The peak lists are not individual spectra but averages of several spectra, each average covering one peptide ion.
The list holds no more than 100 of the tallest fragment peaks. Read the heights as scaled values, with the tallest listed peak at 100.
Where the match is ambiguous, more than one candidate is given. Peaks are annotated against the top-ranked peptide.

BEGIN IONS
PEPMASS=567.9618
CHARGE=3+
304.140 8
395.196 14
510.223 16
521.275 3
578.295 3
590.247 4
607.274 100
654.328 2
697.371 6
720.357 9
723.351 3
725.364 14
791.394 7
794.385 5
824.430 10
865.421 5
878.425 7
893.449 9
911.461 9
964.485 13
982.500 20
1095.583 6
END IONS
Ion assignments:
| m/z | ion |
|---|---|
| 395.196 | y(3) +GYR |
| 510.223 | y(4) +D |
| 607.274 | y(5) +P |
| 304.140 | y(5)++ |
| 720.357 | y(6) +L |
| 791.394 | y(7) +A |
| 878.425 | y(8) +S |
| 521.275 | b(5) |
| 578.295 | b(6) +G |
| 725.364 | b(7) +F |
| 824.430 | b(8) +V |
| 911.461 | b(9) +S |
| 982.500 | b(10) +A |
| 1095.583 | b(11) +L |
| 654.328 | b(13)++ +PD |
| 590.247 | y(5)-NH3 |
| 893.449 | b(9)-H2O |
| 964.485 | b(10)-H2O |
| 697.371 | a(7) |
Interpretation: VANVHGFVSALPDGYR
Confidence: 99%
Modified residues: none | Theoretical neutral mass: 1700.8635 Da | Matched intensity: 95%

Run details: The material is from Zea mays. Fragmentation: CID.